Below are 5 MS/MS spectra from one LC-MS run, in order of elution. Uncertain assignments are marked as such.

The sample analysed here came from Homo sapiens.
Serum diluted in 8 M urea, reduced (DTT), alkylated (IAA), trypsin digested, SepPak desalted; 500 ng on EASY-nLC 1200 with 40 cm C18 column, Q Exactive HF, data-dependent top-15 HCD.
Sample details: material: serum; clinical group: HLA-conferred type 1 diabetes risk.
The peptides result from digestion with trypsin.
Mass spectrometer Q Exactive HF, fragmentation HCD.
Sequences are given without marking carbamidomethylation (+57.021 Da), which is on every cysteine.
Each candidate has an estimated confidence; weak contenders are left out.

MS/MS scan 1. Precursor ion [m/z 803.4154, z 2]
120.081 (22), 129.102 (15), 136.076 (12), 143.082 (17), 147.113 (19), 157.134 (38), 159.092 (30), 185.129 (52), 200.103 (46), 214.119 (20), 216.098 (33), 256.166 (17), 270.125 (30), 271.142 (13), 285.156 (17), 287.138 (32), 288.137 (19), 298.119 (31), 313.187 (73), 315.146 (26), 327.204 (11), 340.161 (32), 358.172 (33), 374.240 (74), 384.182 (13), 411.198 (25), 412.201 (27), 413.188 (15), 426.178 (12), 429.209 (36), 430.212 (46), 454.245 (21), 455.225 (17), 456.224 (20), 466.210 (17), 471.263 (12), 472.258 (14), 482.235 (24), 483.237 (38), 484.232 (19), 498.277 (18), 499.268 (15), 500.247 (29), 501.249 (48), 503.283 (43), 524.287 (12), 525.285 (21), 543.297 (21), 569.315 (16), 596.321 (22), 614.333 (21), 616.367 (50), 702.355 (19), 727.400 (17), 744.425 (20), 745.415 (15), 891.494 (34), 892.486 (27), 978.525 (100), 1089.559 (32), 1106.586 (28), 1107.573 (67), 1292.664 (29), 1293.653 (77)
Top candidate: IAQWQ[+0.9840]SFQLEGGLK
Confidence in the match: 98%
Assigned peaks: immonium F 120.081, y1-H2O 129.102, y1 147.113, a2 157.134, immonium W 159.092, b2 185.129, AQ internal 200.103, b3 313.187, QW internal 315.146, y4 374.240, b4-NH3 482.235, b4 499.268, y5 503.283, y6 616.367, y12-H2O²⁺ 702.355, y7-NH3 727.400, y7 744.425, y8 891.494, y9 978.525, y10-H2O 1089.559, y10 1107.573, y11 1293.653

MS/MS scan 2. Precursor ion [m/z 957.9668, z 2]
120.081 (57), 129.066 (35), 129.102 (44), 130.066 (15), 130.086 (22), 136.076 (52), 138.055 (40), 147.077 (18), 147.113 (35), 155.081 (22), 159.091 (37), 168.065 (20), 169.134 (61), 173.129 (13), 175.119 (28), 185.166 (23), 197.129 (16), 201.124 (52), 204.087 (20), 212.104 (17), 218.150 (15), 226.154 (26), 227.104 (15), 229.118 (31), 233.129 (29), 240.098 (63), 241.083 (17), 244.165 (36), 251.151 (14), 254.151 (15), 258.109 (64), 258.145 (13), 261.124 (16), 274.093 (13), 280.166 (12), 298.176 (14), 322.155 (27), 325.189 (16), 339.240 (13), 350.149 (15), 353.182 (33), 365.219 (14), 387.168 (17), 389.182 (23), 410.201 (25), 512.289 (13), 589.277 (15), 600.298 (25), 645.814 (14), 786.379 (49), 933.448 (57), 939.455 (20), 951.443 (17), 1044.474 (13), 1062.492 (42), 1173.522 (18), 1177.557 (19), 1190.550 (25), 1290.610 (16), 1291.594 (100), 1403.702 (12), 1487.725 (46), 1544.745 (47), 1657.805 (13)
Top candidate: EQLGPVTQEFWD[-18.0106]NLEK
Confidence in the match: 65%
Also possible: EQLGPVTQEFWDNLE[-18.0106]K - 25%
Localization is not certain.
Assigned peaks (top candidate): immonium F 120.081, y1-H2O 129.102, y1-NH3 130.086, y1 147.113, GP internal 155.081, immonium W 159.091, PV-CO internal 169.134, VT-CO internal 173.129, PV internal 197.129, VT internal 201.124, b2-H2O 240.098, b2-NH3 241.083, GPV internal 254.151, b2 258.109, y2-H2O 258.145, PVT-H2O internal 280.166, PVT internal 298.176, b3-H2O 353.182, b4-H2O 410.201, y5 600.298, y6 786.379, y7 933.448, y8-H2O 1044.474, y8 1062.492, y9-NH3 1173.522, y9 1190.550, y10 1291.594, y12 1487.725, y13 1544.745

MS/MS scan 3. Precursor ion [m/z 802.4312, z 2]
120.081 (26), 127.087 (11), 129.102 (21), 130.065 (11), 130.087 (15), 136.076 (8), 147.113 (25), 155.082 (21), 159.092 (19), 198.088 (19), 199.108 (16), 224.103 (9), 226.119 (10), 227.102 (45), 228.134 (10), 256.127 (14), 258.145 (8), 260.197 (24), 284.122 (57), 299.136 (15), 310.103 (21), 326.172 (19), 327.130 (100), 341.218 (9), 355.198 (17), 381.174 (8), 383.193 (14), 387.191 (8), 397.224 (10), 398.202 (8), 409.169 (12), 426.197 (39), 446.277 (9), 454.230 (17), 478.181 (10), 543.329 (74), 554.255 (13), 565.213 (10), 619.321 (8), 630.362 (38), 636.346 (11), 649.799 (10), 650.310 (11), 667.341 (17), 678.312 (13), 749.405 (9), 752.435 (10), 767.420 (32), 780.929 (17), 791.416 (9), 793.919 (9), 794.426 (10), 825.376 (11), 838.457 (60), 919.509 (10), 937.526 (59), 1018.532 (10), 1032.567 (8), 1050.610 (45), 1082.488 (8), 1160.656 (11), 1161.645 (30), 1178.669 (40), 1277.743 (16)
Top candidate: [+43.0058]-GPEVQLVAHSPWLK
Confidence in the match: 85%
Assigned peaks: y1-H2O 129.102, y1-NH3 130.087, y1 147.113, immonium W 159.092, b2 198.088, PE-CO internal 199.108, PE internal 227.102, VQ internal 228.134, y2 260.197, a3 299.136, PEV internal 326.172, b3 327.130, VQL internal 341.218, PWL internal 397.224, a4 398.202, b4 426.197, y3 446.277, PEVQ internal 454.230, y4 543.329, b5 554.255, y5 630.362, b6-NH3 650.310, b6 667.341, y6-H2O 749.405, y6 767.420, p-NH3²⁺ 793.919, p-NH3²⁺ M+1 794.426, y7 838.457, y8-H2O 919.509, y8 937.526, y9 1050.610, y10-H2O 1160.656, y10-NH3 1161.645, y10 1178.669, y11 1277.743

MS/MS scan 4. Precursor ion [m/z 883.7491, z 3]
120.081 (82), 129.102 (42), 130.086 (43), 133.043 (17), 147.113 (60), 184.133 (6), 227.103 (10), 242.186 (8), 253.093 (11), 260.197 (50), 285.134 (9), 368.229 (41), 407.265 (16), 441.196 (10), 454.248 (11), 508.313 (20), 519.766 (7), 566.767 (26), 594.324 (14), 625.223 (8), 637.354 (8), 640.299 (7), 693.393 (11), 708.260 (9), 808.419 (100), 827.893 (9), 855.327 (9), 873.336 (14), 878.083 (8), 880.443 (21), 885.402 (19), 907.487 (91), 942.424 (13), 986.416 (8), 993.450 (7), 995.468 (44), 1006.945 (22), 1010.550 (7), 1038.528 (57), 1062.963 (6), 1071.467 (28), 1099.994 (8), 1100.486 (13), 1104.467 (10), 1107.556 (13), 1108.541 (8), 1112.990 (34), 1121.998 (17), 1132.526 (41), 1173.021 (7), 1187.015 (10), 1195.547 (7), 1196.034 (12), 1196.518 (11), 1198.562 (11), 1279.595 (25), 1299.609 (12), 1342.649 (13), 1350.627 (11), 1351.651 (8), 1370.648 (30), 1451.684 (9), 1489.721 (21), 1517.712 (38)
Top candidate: unassigned

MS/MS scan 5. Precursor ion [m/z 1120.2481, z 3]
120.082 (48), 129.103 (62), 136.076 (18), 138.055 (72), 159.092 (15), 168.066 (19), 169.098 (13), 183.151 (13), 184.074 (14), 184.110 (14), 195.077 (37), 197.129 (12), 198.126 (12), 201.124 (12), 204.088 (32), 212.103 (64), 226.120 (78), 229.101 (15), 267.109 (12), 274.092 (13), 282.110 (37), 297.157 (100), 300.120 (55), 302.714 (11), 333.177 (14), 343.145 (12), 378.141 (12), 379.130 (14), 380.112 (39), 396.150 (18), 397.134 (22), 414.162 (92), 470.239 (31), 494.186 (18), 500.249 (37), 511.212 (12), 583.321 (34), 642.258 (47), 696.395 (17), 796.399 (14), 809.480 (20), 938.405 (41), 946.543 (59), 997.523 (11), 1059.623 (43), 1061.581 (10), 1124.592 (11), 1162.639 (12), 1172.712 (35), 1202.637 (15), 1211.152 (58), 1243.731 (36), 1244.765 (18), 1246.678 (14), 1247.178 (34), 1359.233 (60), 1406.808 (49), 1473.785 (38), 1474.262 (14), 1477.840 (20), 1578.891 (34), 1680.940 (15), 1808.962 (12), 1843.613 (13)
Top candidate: NPSDPMPQAPALW[+31.9898]IETTAYALLHLLLHEGK
Confidence in the match: 80%
Assigned peaks: y1-H2O 129.103, immonium Y 136.076, immonium W 159.092, AP internal 169.098, a2 184.110, b2-NH3 195.077, b2 212.103, PQ internal 226.120, PM internal 229.101, HE internal 267.109, b3-NH3 282.110, PQA internal 297.157, PSD internal 300.120, y3 333.177, b4-H2O 396.150, b4-NH3 397.134, b4 414.162, y4 470.239, b5-NH3 494.186, PALW[+31.9898] internal 500.249, b5 511.212, y5 583.321, b6 642.258, y6 696.395, y7 809.480, b9 938.405, y8 946.543, y9 1059.623, y18-H2O²⁺ 1061.581, y20²⁺ 1162.639, y10 1172.712, y21-NH3²⁺ 1202.637, y21²⁺ 1211.152, y11 1243.731, y22²⁺ 1246.678, y22²⁺ M+1 1247.178, y24²⁺ 1359.233, y12 1406.808, y13 1477.840, y14 1578.891, y16 1808.962